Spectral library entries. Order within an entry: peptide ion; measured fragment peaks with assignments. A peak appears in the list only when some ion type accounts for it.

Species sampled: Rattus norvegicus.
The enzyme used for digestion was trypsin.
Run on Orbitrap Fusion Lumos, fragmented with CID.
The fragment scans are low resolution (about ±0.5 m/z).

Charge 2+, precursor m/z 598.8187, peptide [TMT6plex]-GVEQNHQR
1022.44; 15 (b7+)
894.46; 16 (b6+)
811.26; 8 (y6+)
757.48; 9 (b5+)
682.28; 18 (y5+)
590.06; 100 (prec-H2O++)
515.36; 14 (b3+)
440.18; 6 (y3+)
Reliability: very strong

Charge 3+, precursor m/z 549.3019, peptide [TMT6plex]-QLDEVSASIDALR
1042.61; 4 (b8-H2O+ 13C)
1041.54; 7 (b8-H2O+)
972.52; 4 (b7+)
901.48; 5 (b6+)
833.41; 9 (y8+ 13C)
832.46; 17 (y8+)
815.41; 12 (b5+ 13C)
814.46; 28 (b5+)
746.41; 4 (y7+ 13C)
745.44; 13 (y7+)
736.65; 21 (b12++)
715.37; 19 (b4+)
680.03; 18 (b11++)
675.26; 19 (y6+ 13C)
674.34; 47 (y6+)
644.51; 4 (b10++)
587.26; 37 (y5+)
577.83; 53 (b9-H2O++)
543.46; 58 (prec-H2O+++)
530.90; 21 (y10++)
530.23; 36 (b8++)
521.37; 24 (b8-H2O++)
486.98; 11 (b7++)
477.97; 100 (b7-H2O++)
475.25; 16 (y4+ 13C)
474.19; 52 (y4+)
451.43; 26 (b6++)
442.36; 23 (b6-H2O++)
416.90; 17 (y8++)
407.91; 41 (b5++ or y8-H2O++)
373.42; 6 (y7++)
359.13; 7 (y3+)
288.18; 5 (y2+)
Reliability: very strong

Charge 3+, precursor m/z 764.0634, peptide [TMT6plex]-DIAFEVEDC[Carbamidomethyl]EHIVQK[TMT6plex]
1438.68; 14 (b10+ 13C)
1437.71; 20 (b10+)
1308.59; 4 (b9+)
1149.56; 12 (b8+ 13C)
1148.62; 18 (b8+)
1034.47; 6 (b7+ 13C)
1033.56; 14 (b7+)
982.53; 4 (y6+)
973.78; 8 (y14++)
957.90; 8 (b14++)
916.89; 4 (y13++)
905.51; 4 (b6+ 13C)
904.50; 12 (b6+)
894.24; 53 (b13++)
854.50; 4 (y5+ 13C)
853.50; 12 (y5+)
844.69; 76 (b12++)
806.43; 7 (b5+ 13C)
805.45; 18 (b5+)
787.86; 76 (b11++)
743.61; 13 (y10++)
717.46; 12 (y4+ 13C)
716.46; 42 (y4+)
693.81; 5 (y9++)
676.38; 7 (b4+)
629.57; 16 (y8++)
604.35; 24 (y3+ 13C)
603.40; 100 (y3+)
572.00; 15 (y7++)
529.28; 8 (b3+)
505.35; 7 (y2+ 13C)
504.30; 36 (y2+)
487.28; 8 (y2-NH3+)
486.31; 4 (y2-H2O+)
458.24; 4 (b2+)
427.45; 17 (y5++)
377.24; 3 (y1+ 13C)
376.25; 18 (y1+)
345.17; 6 (b1+)
Reliability: very strong